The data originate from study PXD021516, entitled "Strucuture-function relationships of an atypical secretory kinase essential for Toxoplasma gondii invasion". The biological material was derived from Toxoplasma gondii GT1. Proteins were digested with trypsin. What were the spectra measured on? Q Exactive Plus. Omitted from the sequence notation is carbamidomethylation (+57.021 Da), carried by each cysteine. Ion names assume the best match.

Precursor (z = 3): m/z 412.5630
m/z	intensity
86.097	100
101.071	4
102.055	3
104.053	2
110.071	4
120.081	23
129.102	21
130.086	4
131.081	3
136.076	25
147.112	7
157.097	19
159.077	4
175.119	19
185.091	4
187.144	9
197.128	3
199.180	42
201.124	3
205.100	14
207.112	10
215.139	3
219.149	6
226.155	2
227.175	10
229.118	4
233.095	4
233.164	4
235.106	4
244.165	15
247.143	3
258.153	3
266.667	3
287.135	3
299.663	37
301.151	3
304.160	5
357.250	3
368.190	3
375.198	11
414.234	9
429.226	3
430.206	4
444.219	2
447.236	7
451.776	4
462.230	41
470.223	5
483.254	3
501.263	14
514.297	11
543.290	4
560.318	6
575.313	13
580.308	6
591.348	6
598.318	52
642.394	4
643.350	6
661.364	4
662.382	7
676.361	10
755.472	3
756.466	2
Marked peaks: y1 +R 175.119; y2 +E 304.160; y3 +A 375.198; y4 +S 462.230; y5 +L 575.313; y6 +T 676.361; b4 447.236; b5 +I 560.318; b6 +T 661.364; y2-NH3 287.135; y4-H2O 444.219; b4-H2O 429.226; b4-NH3 430.206; b5-NH3 543.290; b6-H2O 643.350; imm L/I 86.097; imm E 102.055; imm F 120.081
Call: KFNGITLSAER 99%
Chemical formula: C54H90N16O17 | Theoretical neutral mass: 1234.6670 Da | Mass error: +0.1 ppm | Share of listed intensity explained: 39% | Source protein: Ribosomal protein RPL28 (TGGT1_229250A, S7V393) | Precursor neutral mass: 1234.667 Da | Stretches of unproven order: K1-G4